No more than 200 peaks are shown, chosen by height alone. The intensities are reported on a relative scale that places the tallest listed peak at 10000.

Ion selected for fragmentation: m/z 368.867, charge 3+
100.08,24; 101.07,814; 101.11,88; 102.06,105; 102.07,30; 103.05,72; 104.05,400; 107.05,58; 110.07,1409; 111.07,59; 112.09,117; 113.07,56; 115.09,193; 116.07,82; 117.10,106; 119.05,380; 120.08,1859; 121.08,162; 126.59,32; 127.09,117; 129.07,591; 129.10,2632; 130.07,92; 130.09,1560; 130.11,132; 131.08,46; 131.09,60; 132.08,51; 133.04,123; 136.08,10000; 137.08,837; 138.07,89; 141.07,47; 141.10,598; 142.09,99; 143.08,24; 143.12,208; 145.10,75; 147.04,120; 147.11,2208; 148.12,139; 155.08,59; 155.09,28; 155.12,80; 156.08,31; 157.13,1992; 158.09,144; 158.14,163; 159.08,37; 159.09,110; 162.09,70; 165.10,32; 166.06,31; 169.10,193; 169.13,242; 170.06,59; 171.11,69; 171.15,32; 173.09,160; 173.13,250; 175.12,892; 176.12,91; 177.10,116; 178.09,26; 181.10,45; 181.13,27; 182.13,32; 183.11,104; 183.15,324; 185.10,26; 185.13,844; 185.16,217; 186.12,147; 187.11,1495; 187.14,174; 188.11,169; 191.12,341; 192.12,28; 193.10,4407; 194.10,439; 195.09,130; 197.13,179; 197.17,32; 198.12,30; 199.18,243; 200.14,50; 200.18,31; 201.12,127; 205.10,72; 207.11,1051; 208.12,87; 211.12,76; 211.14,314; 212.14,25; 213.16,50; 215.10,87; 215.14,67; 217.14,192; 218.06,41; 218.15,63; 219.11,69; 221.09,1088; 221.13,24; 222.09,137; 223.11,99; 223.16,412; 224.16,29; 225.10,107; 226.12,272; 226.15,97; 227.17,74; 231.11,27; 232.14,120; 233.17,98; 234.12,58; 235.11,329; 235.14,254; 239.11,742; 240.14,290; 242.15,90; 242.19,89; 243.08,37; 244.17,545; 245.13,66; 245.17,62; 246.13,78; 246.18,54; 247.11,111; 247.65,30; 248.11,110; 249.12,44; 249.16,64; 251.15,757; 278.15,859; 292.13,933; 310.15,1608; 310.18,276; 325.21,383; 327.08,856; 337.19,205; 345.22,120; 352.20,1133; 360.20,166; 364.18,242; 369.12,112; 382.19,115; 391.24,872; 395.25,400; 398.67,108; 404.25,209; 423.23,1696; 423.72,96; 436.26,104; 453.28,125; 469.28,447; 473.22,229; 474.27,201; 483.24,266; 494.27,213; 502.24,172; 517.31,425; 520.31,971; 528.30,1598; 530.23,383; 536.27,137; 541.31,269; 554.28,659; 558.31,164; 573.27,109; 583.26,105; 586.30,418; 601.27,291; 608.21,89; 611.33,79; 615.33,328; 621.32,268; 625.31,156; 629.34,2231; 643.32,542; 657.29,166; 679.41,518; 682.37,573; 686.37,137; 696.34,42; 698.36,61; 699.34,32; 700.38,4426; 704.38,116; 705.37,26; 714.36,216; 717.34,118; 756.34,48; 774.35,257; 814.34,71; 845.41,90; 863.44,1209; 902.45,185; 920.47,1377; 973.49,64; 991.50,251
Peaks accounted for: 147.11 = y1; 278.15 = y2; 391.24 = y3; 528.30 = y4; 629.34 = y5; 700.38 = y6; 863.44 = y7; 920.47 = y8; 991.50 = y9; 185.13 = b2; 242.15 = b3; 714.36 = b7; 129.10 = y1-18; 130.09 = y1-17; 611.33 = y5-18; 682.37 = y6-18; 423.72 = y7-17^2; 902.45 = y8-18; 973.49 = y9-18; 696.34 = b7-18; 157.13 = a2; 686.37 = a7; 101.07 = internal AG-28; 129.07 = internal AG; 145.10 = internal AT-28; 155.08 = internal AT-18; 173.09 = internal AT; 193.10 = internal GY-28; 207.11 = internal YA-28; 211.12 = internal TH-28; 217.14 = internal IM-28; 221.09 = internal GY; 223.16 = internal HI-28; 235.11 = internal YA; 239.11 = internal TH; 245.13 = internal IM; 251.15 = internal HI; 292.13 = internal AGY; 310.15 = internal ATH; 352.20 = internal THI; 423.23 = internal ATHI; 473.22 = internal YATH; 483.24 = internal THIM; 101.11 = Imm-K; 104.05 = Imm-M; 110.07 = Imm-H; 136.08 = Imm-Y; 102.07 = internal AG-28 iso1; 111.07 = Imm-H iso1; 130.11 = y1-18 iso1; 131.09 = y1-17 iso1; 137.08 = Imm-Y iso1; 148.12 = y1 iso1; 158.14 = a2 iso1; 194.10 = internal GY-28 iso1; 208.12 = internal YA-28 iso1; 222.09 = internal GY iso1; 224.16 = internal HI-28 iso1
Possible peptides:
- IAGYATHIMK - near certain, 99%
Bonds covered: 9 of 9; Taxon: Trypanosoma brucei; Observed mass: 1103.579 Da; Residues whose order the peaks leave open: none

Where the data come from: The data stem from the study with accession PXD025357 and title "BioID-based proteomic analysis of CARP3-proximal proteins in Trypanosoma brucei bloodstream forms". Organism(s): Trypanosoma brucei. Sample details: material: cells; time: bloodstream form. Protease used: trypsin. Measurements were performed with Q Exactive as the instrument. Note that fragments of known charge are reported as if singly charged.